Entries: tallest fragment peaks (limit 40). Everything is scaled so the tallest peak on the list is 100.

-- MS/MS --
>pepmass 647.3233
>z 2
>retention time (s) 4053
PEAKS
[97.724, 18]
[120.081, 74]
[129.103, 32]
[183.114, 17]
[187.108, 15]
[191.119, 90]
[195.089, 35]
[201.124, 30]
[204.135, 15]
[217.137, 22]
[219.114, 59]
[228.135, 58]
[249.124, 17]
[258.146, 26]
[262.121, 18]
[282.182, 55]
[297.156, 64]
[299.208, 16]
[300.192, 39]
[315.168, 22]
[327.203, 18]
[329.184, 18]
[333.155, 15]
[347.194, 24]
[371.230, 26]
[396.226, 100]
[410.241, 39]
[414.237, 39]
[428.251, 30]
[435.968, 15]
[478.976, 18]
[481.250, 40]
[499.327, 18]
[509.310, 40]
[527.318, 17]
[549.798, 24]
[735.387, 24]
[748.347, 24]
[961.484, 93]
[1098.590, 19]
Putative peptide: AFNPETDTLTGK, leaning
Peak assignments: y2 +GK = 204.135, y7 = 735.387, y9 +PE = 961.484, y9^2+ = 481.250, b2 +AF = 219.114, b3 +N = 333.155, y1-H2O = 129.103, y2-NH3 = 187.108, a2 = 191.119, imm(F) = 120.081

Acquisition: Origin (species): Nematostella vectensis. Three female polyps per tube frozen in liquid nitrogen, lysed in 8 M urea/400 mM ammonium bicarbonate, centrifuged, BCA assay; 10 µg protein analysed by LC-MS/MS on Q Exactive Plus, label-free quantification, technical triplicates. Recorded for this sample: material: whole polyps (3 females pooled); strain: North Carolina population; treatment: control (20 °C, normal conditions). Digested with trypsin. Fragmented using HCD.